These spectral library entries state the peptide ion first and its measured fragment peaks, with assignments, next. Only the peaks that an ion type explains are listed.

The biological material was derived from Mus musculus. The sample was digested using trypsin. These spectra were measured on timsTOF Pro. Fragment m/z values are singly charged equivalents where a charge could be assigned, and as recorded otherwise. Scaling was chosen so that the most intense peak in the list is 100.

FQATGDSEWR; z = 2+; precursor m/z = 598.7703
1196.536; 10% <prec+>
1049.466; 4% <y9+>
1032.438; 8% <y9-NH3+>
1031.449; 12% <y9-H2O+>
921.404; 100% <y8+>
904.382; 4% <y8-NH3+>
903.395; 4% <y8-H2O+>
850.367; 36% <y7+>
832.355; 3% <y7-H2O+>
749.319; 30% <y6+>
692.297; 3% <y5+>
577.274; 18% <y4+>
490.239; 3% <y3+>
452.197; 2% <y8-H2O++>
361.197; 4% <y2+>
347.171; 7% <b3+>
344.170; 2% <y2-NH3+>
330.141; 2% <b3-NH3+>
276.133; 14% <b2+>
259.106; 2% <b2-NH3+>
248.135; 2% <a2+>
Match probability: 0.99

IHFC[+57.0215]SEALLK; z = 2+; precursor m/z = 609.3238
1217.632; 88% <prec+>
1104.547; 100% <y9+>
967.490; 65% <y8+>
958.445; 27% <b8+>
845.359; 30% <b7+>
820.423; 25% <y7+>
774.325; 9% <b6+>
660.391; 16% <y6+>
448.149; 6% <int. C[+57.0215]SEA>
444.317; 4% <y4+>
398.217; 16% <b3+>
377.112; 4% <int. C[+57.0215]SE>
251.151; 7% <b2+>
Match probability: 0.99

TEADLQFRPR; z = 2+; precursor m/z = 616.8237
1232.635; 100% <prec+>
1131.594; 2% <y9+>
1002.545; 9% <y8+>
985.520; 3% <y8-NH3+>
931.511; 1% <y7+>
816.482; 8% <y6+>
799.456; 2% <y6-NH3+>
703.399; 1% <y5+>
686.372; 4% <y5-NH3+>
575.339; 1% <y4+>
558.313; 4% <y4-NH3+>
530.246; 1% <b5+>
417.160; 2% <b4+>
411.246; 2% <y3-NH3+>
255.146; 1% <y2-NH3+>
231.098; 1% <b2+>
Match probability: 0.99